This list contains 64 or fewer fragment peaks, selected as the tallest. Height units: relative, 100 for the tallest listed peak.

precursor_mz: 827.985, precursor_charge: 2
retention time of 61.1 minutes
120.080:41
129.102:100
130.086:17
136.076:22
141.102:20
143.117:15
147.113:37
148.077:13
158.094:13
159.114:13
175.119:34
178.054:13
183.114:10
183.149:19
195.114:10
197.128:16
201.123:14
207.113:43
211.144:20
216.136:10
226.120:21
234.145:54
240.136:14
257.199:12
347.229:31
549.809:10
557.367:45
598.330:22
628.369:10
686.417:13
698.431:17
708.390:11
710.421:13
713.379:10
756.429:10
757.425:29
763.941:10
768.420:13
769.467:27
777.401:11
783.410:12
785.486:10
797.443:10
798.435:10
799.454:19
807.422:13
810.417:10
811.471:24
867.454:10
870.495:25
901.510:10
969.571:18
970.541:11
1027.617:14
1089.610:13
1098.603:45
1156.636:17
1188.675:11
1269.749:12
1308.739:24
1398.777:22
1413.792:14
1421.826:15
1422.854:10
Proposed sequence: KKELEEIVQ(+0.98)PIISK
Probability correct: 0.99
Alternatives: none
Elemental formula: C75H131N17O24 | Monoisotopic mass: 1653.9553 Da | Intensity explained: 53% | Bonds covered: 13 of 13 | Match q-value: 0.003 | Source protein: Endoplasmic reticulum chaperone BiP (HSPA5, P11021) | Species: Homo sapiens
Labelled peaks: 129.10 y1-H2O, 130.09 y1-NH3, 147.11 y1, 183.11 IS-H2O internal, 183.15 PI-CO internal, 201.12 IS internal, 211.14 PI internal, 216.14 y2-H2O, 234.15 y2, 257.20 b2, 347.23 y3, 549.81 b9 2+, 557.37 y5, 598.33 b10 2+, 628.37 b5, 686.42 y6, 757.43 b6, 763.94 y13 2+, 785.49 y7, 870.50 b7, 969.57 b8, 1027.62 y9, 1098.60 b9, 1156.64 y10, 1269.75 y11, 1308.74 b11, 1398.78 y12, 1421.83 b12

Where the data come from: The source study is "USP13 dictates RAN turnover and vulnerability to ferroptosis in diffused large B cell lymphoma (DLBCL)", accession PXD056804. Source species: Homo sapiens. The sample: strain: HEK293T; material: cells; genotype: empty vector; medium: DMEM with 10% fetal bovine serum; time: 48 h after transfection. Peptides were produced with trypsin as the protease. Recorded with HCD fragmentation (instrument: Q Exactive).